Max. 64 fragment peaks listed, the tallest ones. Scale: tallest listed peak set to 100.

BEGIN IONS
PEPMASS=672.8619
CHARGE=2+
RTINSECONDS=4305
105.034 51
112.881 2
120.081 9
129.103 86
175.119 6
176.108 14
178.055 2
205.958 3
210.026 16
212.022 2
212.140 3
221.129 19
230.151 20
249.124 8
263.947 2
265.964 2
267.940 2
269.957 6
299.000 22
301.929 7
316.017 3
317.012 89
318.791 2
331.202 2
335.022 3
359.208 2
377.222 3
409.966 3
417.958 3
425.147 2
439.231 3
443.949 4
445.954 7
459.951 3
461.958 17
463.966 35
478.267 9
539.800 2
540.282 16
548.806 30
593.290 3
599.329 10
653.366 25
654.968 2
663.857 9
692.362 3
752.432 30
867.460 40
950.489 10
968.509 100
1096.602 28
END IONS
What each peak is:
| m/z | ion |
|---|---|
| 175.12 | y1 |
| 439.23 | y3 |
| 540.28 | y4 |
| 653.37 | y5 |
| 752.43 | y6 |
| 867.46 | y7 |
| 968.51 | y8 |
| 1096.60 | y9 |
| 548.81 | y9²⁺ |
| 599.33 | y10²⁺ |
| 249.12 | b2 |
| 377.22 | b3 |
| 478.27 | b4 |
| 593.29 | b5 |
| 692.36 | b6 |
| 950.49 | y8-H2O |
| 539.80 | y9-H2O²⁺ |
| 359.21 | b3-H2O |
| 221.13 | a2 |
| 663.86 | precursor-H2O²⁺ |
| 212.14 | int(TK-H2O) |
| 230.15 | int(TK) |
| 120.08 | imm F |
Suggested sequence: FTKTDVLTTYR [0.99]
Precursor error: +0.5 ppm; Backbone bonds with an ion: 9 of 10; Order not fixed by the main ion series: T9-Y10

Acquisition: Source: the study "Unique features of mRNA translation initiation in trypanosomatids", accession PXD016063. The study covers Leishmania tarentolae and Trypanosoma cruzi strain CL Brener. Digestion of the proteins employed trypsin. The peptides were measured on Q Exactive.